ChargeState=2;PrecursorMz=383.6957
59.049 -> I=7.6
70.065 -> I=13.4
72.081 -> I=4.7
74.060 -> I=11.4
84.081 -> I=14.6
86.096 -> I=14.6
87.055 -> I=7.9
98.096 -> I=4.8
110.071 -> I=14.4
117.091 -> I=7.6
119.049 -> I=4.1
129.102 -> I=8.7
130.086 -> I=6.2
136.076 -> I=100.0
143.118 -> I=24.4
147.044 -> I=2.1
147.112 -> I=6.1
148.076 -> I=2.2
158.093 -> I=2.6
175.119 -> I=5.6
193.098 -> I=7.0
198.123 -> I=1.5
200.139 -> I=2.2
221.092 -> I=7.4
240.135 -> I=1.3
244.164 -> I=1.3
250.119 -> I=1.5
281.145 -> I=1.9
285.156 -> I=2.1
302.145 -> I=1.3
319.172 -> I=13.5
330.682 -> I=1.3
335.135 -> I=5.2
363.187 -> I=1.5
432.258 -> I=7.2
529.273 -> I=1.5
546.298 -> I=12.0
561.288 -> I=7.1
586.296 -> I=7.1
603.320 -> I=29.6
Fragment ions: L/I immonium (86.096) | N immonium (87.055) | Y immonium (136.076) | y_1-NH3 (158.093) | y_1 (175.119) | a_2 (193.098) | b_2 (221.092) | int. GNL (285.156) | y_3-NH3 (302.145) | y_3 (319.172) | b_3 (335.135) | y_4 (432.258) | y_5-NH3 (529.273) | y_5 (546.298) | y_6-NH3 (586.296) | y_6 (603.320)
Peptide candidates:
1. YGNLGSR | 0.99
Modified residues: none
Chemical formula: C32H51N11O11
Calculated mass: 765.3770 Da
Error: -0.1 ppm
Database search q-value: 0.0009
Measured neutral mass: 765.377 Da
Stretches of unproven order: G5-S6

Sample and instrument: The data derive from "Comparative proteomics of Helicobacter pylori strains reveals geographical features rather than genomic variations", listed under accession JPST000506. Experimental condition: organism: Helicobacter pylori. Protease used: trypsin.